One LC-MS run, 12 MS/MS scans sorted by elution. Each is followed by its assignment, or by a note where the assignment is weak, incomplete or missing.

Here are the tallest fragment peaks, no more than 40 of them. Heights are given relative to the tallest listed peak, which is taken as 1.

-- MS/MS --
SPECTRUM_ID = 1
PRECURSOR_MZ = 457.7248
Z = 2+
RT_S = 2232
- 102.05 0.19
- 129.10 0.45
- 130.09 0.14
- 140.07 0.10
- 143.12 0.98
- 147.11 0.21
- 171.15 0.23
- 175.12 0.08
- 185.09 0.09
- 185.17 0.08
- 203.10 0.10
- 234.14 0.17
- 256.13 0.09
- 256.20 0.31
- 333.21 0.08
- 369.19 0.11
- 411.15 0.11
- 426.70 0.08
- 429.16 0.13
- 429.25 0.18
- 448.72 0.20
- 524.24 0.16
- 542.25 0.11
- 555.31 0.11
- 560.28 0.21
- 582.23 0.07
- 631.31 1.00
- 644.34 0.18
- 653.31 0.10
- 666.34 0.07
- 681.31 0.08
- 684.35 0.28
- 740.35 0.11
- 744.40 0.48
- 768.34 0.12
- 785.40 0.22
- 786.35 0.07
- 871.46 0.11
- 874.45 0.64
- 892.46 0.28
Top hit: ETESLVSK plus a sodium ion in place of a proton (+21.982 Da), site not determined
Conf.: very likely, 90%
Protein match: ATP synthase subunit d, mitochondrial (ATP7, P30902)
Peaks accounted for: a1 = 102.05 | y1-H2O = 129.10 | y1-NH3 = 130.09 | y1 = 147.11 | a2 = 203.10 | y2 = 234.14 | y3 = 333.21 | p-H2O(2+) = 448.72 | b5 = 582.23 | a6 = 653.31 | y6-H2O = 666.34 | b6 = 681.31 | y6 = 684.35 | b7 = 768.34 | y7 = 785.40

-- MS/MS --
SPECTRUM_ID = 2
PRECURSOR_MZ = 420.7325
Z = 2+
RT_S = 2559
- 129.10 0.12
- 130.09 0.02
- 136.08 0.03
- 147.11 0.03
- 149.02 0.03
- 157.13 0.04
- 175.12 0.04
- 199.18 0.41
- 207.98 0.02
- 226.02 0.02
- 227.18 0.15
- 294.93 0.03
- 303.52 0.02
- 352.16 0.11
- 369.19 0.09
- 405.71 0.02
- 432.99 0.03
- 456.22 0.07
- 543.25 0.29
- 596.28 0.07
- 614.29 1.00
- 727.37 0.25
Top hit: ILASSPN[Ammonia-loss]R
Conf.: likely, 75%
Peaks accounted for: y1 = 175.12 | a2 = 199.18 | b2 = 227.18 | y3-NH3 = 352.16 | y3 = 369.19 | y4 = 456.22 | y5 = 543.25 | y6-H2O = 596.28 | y6 = 614.29 | y7 = 727.37

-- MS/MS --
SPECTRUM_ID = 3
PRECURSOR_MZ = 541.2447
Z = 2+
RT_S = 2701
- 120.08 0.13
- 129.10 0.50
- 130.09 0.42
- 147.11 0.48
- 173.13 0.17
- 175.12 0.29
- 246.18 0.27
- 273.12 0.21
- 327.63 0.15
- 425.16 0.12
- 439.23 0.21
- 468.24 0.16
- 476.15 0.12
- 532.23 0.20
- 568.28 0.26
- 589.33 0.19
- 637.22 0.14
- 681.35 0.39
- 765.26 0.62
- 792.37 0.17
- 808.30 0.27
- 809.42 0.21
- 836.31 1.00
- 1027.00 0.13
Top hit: MMM[Oxidation]T[Dehydrated]SGQAVK
Conf.: toss-up, 50%
Alternative assignments: M[Oxidation]MMT[Dehydrated]SGQAVK - long shot, 25%; MM[Oxidation]MT[Dehydrated]SGQAVK - long shot, 10%
Localization is not certain.
Peaks accounted for (best match): y1-H2O = 129.10 | y1-NH3 = 130.09 | y1 = 147.11 | y2 = 246.18 | int(SGQ) = 273.12 | y6 = 589.33 | b6 = 637.22 | b8 = 836.31

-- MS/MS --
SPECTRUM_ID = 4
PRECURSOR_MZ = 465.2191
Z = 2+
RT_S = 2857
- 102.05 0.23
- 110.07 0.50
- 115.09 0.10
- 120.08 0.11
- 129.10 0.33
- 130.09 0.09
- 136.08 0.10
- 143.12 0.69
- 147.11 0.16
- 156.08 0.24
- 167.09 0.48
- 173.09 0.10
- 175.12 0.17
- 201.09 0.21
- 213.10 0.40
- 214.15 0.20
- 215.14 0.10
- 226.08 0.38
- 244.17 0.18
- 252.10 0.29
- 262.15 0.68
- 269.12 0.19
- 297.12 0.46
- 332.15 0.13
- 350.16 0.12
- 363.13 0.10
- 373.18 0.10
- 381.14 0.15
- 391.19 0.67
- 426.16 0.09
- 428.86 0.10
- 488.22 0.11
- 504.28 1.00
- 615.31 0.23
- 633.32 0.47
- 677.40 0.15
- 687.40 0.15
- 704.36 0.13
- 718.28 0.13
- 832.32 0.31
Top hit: [Glu->pyro-Glu]-ENAELESR
Conf.: likely, 75%
Peaks accounted for: immonium E = 102.05 | int(AE-CO) = 173.09 | y1 = 175.12 | int(AE) = 201.09 | b2 = 226.08 | y2 = 262.15 | a3 = 269.12 | b3 = 297.12 | y3-H2O = 373.18 | y3 = 391.19 | b4 = 426.16 | y4 = 504.28 | y5-H2O = 615.31 | y5 = 633.32 | y6 = 704.36

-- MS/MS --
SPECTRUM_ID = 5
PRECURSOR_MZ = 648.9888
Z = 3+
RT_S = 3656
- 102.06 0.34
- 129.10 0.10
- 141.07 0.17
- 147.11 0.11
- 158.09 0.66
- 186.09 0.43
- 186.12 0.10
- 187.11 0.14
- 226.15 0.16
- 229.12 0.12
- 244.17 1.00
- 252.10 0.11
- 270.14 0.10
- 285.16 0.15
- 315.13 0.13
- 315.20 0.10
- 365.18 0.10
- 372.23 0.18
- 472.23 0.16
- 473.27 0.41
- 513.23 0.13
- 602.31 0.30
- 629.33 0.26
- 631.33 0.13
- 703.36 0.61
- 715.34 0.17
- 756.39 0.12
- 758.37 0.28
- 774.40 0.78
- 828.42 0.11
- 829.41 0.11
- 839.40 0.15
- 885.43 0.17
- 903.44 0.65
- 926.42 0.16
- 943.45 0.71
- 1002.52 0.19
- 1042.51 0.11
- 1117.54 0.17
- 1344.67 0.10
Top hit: NAETK[Carbamidomethyl]NLDVEATETGAPK
Conf.: likely, 70%
Peaks accounted for: immonium E = 102.06 | y1-H2O = 129.10 | y1 = 147.11 | a2 = 158.09 | b2 = 186.09 | y2-H2O = 226.15 | int(LD) = 229.12 | y2 = 244.17 | b3 = 315.13 | y3 = 315.20 | y4 = 372.23 | b8(2+) = 472.23 | y5 = 473.27 | y6 = 602.31 | y7 = 703.36 | b6 = 715.34 | y8-H2O = 756.39 | y8 = 774.40 | b7 = 828.42 | y9-H2O = 885.43 | y9 = 903.44 | b8-NH3 = 926.42 | b8 = 943.45 | y10 = 1002.52 | b9 = 1042.51 | y11 = 1117.54 | y13 = 1344.67

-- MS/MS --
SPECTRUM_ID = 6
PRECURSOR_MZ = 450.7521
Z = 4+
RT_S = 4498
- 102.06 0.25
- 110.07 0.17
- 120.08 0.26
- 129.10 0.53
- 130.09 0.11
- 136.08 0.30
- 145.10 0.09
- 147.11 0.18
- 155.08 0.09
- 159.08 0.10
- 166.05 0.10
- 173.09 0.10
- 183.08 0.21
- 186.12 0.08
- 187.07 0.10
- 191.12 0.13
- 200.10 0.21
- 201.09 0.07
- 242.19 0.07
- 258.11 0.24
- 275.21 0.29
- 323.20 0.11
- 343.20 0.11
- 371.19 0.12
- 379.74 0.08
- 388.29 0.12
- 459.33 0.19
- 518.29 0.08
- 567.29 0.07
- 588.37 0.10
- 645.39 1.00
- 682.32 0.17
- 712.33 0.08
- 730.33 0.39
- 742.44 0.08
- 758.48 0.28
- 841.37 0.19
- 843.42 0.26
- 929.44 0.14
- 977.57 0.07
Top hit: AQGEAK[Carbamidomethyl]SAELIGEAIKK
Conf.: toss-up, 55%
Alternative assignments: AQGE[Carbamidomethyl]AKSAELIGEAIKK - long shot, 10%; AQGEAKSAE[Carbamidomethyl]LIGEAIKK - long shot, 10%
Localization is not certain.
Peaks accounted for (best match): immonium E = 102.06 | y1-H2O = 129.10 | y1-NH3 = 130.09 | y1 = 147.11 | int(SA) = 159.08 | int(EA-CO) = 173.09 | b2-NH3 = 183.08 | int(GE) = 187.07 | b2 = 200.10 | int(EA) = 201.09 | int(IK) = 242.19 | int(GEA) = 258.11 | y2 = 275.21 | y6(2+) = 323.20 | int(IGEA) = 371.19 | y7(2+) = 379.74 | y3 = 388.29 | y4 = 459.33 | y5 = 588.37 | y6 = 645.39 | b7-NH3 = 712.33 | y7 = 758.48

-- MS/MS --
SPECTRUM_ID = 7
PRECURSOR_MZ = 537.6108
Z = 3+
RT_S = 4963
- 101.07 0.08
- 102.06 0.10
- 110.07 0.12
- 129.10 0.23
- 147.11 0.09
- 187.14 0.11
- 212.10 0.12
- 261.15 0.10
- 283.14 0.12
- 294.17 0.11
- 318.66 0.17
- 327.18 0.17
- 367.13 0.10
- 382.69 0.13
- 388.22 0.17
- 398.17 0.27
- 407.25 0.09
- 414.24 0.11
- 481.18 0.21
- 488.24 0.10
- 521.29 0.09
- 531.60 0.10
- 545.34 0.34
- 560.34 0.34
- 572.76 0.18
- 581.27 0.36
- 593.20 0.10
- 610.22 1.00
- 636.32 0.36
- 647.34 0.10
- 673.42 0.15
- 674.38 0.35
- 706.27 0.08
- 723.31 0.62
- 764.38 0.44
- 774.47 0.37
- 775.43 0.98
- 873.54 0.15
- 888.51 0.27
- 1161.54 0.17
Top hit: [Formyl]-SNHNELLTEIREK
Conf.: likely, 80%
Alternative assignments: S[Formyl]NHNELLTEIREK - long shot, 5%
Localization is not certain.
Protein match: ATP synthase subunit alpha, mitochondrial (ATP1, P07251)
Peaks accounted for (best match): immonium E = 102.06 | immonium H = 110.07 | y1-H2O = 129.10 | y1 = 147.11 | b3 = 367.13 | y6(2+) = 388.22 | b4 = 481.18 | p-H2O(3+) = 531.60 | y4 = 545.34 | b5-NH3 = 593.20 | b5 = 610.22 | y5 = 674.38 | b6-NH3 = 706.27 | b6 = 723.31 | y6 = 775.43 | y7 = 888.51

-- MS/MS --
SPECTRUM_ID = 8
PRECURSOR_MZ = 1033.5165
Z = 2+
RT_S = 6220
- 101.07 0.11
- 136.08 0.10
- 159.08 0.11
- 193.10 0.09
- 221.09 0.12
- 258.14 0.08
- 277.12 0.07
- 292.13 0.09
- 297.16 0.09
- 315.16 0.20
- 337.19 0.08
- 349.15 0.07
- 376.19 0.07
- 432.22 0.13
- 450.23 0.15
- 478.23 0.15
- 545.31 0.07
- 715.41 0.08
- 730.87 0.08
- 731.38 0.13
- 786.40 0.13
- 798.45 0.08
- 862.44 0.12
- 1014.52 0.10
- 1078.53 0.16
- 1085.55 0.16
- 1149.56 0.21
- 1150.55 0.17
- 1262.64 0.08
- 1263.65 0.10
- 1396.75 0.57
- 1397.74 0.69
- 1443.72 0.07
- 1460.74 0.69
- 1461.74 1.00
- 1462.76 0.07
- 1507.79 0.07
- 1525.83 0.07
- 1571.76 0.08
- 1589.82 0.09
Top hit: SAVGYQPTLATDM[Oxidation]GLLQER
Conf.: near certain, 99%
PTMs: oxidation on M13 | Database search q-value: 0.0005 | Protein match: ATP synthase subunit beta, mitochondrial (ATP2, P00830) | Termini: one end was not made by the enzyme | Stretches of unproven order: S1-A2, P7-T8, T11-D12, G14-L15, Q17-R19
Peaks accounted for: immonium Q = 101.07 | immonium Y = 136.08 | b2 = 159.08 | b3 = 258.14 | b4-H2O = 297.16 | b4 = 315.16 | int(GYQ) = 349.15 | y3 = 432.22 | a5 = 450.23 | b5 = 478.23 | y4 = 545.31 | y6 = 715.41 | y13(2+) = 730.87 | y13(2+)+i = 731.38 | y14-NH3(2+) = 786.40 | y7-CH4SO = 798.45 | y7 = 862.44 | y9-CH4SO = 1014.52 | y9 = 1078.53 | y10 = 1149.56 | y11 = 1262.64 | y11+i = 1263.65 | y13-CH4SO = 1396.75 | y13-CH4SO+i = 1397.74 | y13-NH3 = 1443.72 | y13 = 1460.74 | y13+i = 1461.74 | y14-NH3 = 1571.76

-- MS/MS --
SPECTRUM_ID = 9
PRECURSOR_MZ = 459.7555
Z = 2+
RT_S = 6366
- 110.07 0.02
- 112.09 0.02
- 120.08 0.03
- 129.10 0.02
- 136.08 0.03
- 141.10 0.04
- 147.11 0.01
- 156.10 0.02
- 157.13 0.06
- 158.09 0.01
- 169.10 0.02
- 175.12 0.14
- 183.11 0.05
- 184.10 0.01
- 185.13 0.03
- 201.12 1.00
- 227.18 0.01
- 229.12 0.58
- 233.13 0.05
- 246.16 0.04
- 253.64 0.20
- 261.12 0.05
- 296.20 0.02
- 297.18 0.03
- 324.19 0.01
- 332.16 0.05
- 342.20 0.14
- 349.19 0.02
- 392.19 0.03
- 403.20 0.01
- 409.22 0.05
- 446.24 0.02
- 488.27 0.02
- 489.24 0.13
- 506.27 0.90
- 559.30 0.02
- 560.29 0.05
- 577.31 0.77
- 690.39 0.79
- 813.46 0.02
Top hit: DLLAPYAR
Conf.: near certain, 99%
PTMs: none | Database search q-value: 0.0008 | Protein match: ATP synthase subunit beta, mitochondrial (ATP2, P00830) | Termini: one end was not made by the enzyme | Stretches of unproven order: D1-L2
Peaks accounted for: immonium R-NH3 = 112.09 | immonium Y = 136.08 | int(AP-CO) = 141.10 | int(LA-CO) = 157.13 | y1-NH3 = 158.09 | int(AP) = 169.10 | y1 = 175.12 | int(LA) = 185.13 | a2 = 201.12 | int(LL) = 227.18 | b2 = 229.12 | int(PY-CO) = 233.13 | y2 = 246.16 | y4(2+) = 253.64 | int(PY) = 261.12 | b3-H2O = 324.19 | int(APY) = 332.16 | b3 = 342.20 | y3-NH3 = 392.19 | int(APYA) = 403.20 | y3 = 409.22 | y4-NH3 = 489.24 | y4 = 506.27 | y5 = 577.31 | y6 = 690.39

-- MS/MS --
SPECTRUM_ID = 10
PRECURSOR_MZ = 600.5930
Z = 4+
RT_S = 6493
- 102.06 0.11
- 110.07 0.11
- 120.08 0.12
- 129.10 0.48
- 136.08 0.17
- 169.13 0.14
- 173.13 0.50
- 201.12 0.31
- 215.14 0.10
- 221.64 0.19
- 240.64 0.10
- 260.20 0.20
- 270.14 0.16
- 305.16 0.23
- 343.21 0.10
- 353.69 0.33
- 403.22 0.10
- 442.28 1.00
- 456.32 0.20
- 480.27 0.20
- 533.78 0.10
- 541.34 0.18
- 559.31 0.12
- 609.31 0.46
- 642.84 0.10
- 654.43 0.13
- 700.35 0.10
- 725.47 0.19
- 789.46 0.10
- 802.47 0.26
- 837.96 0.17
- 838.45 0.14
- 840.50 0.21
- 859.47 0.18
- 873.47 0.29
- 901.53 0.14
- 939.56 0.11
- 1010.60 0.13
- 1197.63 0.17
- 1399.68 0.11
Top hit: RSVHEPVQTGLK[Carbamidomethyl]AVDALVPIGR
Conf.: likely, 70%
Peaks accounted for: immonium E = 102.06 | immonium H = 110.07 | y4(2+) = 221.64 | b4(2+) = 240.64 | b5(2+) = 305.16 | b3 = 343.21 | b6(2+) = 353.69 | b7(2+) = 403.22 | y4 = 442.28 | b4 = 480.27 | y5 = 541.34 | b5 = 609.31 | y6 = 654.43 | y7 = 725.47 | y15-NH3(2+) = 789.46 | b15(2+) = 837.96 | y8 = 840.50 | b16(2+) = 873.47 | y9 = 939.56 | y10 = 1010.60

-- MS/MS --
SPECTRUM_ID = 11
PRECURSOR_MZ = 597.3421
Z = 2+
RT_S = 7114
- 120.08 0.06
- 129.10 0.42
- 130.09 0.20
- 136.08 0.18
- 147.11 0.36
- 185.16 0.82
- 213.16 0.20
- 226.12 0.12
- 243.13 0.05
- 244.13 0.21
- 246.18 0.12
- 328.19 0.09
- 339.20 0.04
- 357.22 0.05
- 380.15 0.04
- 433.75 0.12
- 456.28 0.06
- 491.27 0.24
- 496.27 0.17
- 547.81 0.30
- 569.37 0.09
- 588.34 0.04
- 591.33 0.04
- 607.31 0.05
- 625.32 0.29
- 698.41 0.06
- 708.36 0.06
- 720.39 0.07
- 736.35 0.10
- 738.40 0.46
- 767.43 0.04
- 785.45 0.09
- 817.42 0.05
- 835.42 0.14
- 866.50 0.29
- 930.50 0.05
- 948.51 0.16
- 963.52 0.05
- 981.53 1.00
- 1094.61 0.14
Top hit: VIDKIESYVK
Conf.: near certain, 99%
PTMs: none | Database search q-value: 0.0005 | Protein match: ATP synthase subunit d, mitochondrial (ATP7, P30902) | Termini: one end was not made by the enzyme | Stretches of unproven order: none
Peaks accounted for: y1-H2O = 129.10 | y1-NH3 = 130.09 | immonium Y = 136.08 | y1 = 147.11 | a2 = 185.16 | b2 = 213.16 | int(IE) = 243.13 | int(DK) = 244.13 | y2 = 246.18 | b3 = 328.19 | int(IDK) = 357.22 | int(ESY) = 380.15 | y7(2+) = 433.75 | b4 = 456.28 | y8(2+) = 491.27 | y4 = 496.27 | y9(2+) = 547.81 | b5 = 569.37 | p-H2O(2+) = 588.34 | y5-H2O = 607.31 | y5 = 625.32 | b6 = 698.41 | y6-H2O = 720.39 | y6 = 738.40 | b7-H2O = 767.43 | b7 = 785.45 | y7 = 866.50 | b8 = 948.51 | y8-H2O = 963.52 | y8 = 981.53 | y9 = 1094.61

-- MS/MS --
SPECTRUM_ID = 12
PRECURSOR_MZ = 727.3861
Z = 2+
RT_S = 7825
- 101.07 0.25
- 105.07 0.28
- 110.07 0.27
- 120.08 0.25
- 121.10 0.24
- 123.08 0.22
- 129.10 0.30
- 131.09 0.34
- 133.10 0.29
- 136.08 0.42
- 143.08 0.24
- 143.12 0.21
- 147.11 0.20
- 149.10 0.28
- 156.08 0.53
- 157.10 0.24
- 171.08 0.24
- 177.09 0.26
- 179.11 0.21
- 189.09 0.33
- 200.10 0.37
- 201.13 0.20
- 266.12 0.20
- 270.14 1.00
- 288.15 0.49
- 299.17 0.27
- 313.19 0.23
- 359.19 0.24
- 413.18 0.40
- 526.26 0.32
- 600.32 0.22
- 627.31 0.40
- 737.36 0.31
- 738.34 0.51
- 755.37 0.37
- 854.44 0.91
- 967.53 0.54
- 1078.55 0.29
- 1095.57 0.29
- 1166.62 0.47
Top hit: STVAQLVQTLEQH
Conf.: near certain, 99%
PTMs: none | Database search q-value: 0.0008 | Protein match: ATP synthase subunit alpha, mitochondrial (ATP1, P07251) | Termini: one end was not made by the enzyme | Stretches of unproven order: S1-T2, E11-Q12
Peaks accounted for: immonium Q = 101.07 | immonium H = 110.07 | y1 = 156.08 | b2-H2O = 171.08 | b2 = 189.09 | int(AQ) = 200.10 | y2-H2O = 266.12 | b3-H2O = 270.14 | b3 = 288.15 | int(VAQ) = 299.17 | int(AQL) = 313.19 | b4 = 359.19 | y3 = 413.18 | y4 = 526.26 | y5 = 627.31 | y6-H2O = 737.36 | y6-NH3 = 738.34 | y6 = 755.37 | y7 = 854.44 | y8 = 967.53 | y9-NH3 = 1078.55 | y9 = 1095.57 | y10 = 1166.62

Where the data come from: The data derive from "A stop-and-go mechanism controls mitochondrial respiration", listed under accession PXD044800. This one is from Saccharomyces cerevisiae. Conditions of this sample: material: mitochondria. Proteolysis was carried out with trypsin. MS used: Orbitrap Exploris 480.